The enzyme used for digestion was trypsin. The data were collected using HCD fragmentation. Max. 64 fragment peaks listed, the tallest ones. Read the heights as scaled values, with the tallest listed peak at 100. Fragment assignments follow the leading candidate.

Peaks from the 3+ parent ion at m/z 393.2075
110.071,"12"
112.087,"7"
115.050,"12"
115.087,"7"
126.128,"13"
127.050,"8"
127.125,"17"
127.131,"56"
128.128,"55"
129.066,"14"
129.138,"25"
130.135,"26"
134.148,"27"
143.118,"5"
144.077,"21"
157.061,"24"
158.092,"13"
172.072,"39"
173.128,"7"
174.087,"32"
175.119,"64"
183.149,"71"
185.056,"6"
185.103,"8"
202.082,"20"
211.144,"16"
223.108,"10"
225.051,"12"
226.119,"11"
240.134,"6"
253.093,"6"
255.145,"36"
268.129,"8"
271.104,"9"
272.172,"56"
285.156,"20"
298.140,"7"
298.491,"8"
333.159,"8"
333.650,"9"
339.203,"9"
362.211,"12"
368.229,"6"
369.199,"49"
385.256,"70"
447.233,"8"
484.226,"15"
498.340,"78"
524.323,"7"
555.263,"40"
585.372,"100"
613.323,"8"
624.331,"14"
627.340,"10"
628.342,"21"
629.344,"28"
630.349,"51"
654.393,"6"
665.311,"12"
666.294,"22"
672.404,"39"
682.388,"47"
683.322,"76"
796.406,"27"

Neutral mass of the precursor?
1176.601 Da, obtained as 3 × (m/z − 1.00728).

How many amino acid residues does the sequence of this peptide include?
11 residues in total.

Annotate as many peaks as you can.
y_1: 175.119
y_3: 369.199
y_3^2: 185.103
y_4: 484.226
y_5: 555.263
y_6: 683.322
y_7: 796.406
y_8^2: 447.233
y_8^3: 298.491
b_2: 172.072
b_3: 285.156
y_1-NH3: 158.092
y_6-H2O: 665.311
y_6-NH3: 666.294
y_6-H2O^2: 333.159
y_6-NH3^2: 333.650
b_3-NH3: 268.129
a_2: 144.077
int PIQ: 339.203
imm. H: 110.071
imm. R-NH3: 112.087

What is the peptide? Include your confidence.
{"NGLPIQADGHR": "99%"}